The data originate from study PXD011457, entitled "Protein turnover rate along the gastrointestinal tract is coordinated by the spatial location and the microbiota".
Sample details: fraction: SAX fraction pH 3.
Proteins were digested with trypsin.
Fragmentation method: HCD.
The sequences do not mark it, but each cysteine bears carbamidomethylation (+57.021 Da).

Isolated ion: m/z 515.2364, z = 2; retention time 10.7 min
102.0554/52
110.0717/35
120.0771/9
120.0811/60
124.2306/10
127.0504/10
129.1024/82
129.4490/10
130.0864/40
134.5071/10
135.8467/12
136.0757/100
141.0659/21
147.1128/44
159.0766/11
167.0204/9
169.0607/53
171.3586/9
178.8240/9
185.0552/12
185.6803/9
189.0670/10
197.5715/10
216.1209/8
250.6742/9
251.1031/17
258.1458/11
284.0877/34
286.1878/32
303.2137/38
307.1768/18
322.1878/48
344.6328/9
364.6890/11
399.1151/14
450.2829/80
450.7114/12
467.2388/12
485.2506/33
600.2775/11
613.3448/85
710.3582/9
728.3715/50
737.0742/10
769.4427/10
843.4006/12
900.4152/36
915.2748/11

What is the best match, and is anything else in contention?
EGDDYFRK 99%

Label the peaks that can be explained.
147.11 y1 | 303.21 y2 | 450.28 y3 | 613.34 y4 | 307.18 y4++ | 728.37 y5 | 364.69 y5++ | 843.40 y6 | 900.42 y7 | 450.71 y7++ | 129.10 y1-H2O | 130.09 y1-NH3 | 286.19 y2-NH3 | 710.36 y5-H2O | 169.06 b2-H2O | 284.09 b3-H2O | 399.12 b4-H2O | 102.06 a1 | 159.08 a2 | 467.24 internal-YFR | 120.08 immonium F | 136.08 immonium Y